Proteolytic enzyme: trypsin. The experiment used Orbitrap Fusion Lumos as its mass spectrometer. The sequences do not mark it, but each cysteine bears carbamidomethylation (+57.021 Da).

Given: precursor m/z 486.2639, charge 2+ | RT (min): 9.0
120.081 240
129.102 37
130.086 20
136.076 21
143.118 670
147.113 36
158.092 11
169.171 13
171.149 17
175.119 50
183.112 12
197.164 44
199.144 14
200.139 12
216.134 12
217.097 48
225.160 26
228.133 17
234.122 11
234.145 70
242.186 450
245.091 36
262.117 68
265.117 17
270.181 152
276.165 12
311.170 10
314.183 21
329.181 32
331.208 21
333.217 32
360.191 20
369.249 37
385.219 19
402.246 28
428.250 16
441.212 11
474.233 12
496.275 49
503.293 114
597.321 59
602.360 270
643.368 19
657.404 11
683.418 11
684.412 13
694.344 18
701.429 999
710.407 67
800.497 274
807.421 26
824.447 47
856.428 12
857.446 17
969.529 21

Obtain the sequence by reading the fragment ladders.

The precursor ion (m/z 486.2639, charge 2+) has a neutral mass of 970.513 Da.

Start at 19.018 (water plus a proton) and follow the y series from the C-terminus:
y1 147.113: +128.095 = K
y2 234.145: +87.032 = S
y3 333.217: +99.072 = V
y4 496.275: +163.058 = Y
y5 597.321: +101.046 = T
y6 710.407: +113.086 = L/I
y7 824.447: +114.040 = N
Remaining mass between the last y ion and MH+: 147.07 = F

Match = FNLTYVSK, mass (calc.) = 970.512 Da. The mass differences alone cannot distinguish L from I.

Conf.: very strong
Annotated peaks:
ion	m/z
imm(F)	120.08
y1-H2O	129.10
y1-NH3	130.09
imm(Y)	136.08
y1	147.11
y2-H2O	216.13
a2	234.12
y2	234.15
b2-NH3	245.09
b2	262.12
y3	333.22
y4	496.28
y5	597.32
y6	710.41
y7-NH3	807.42
y7	824.45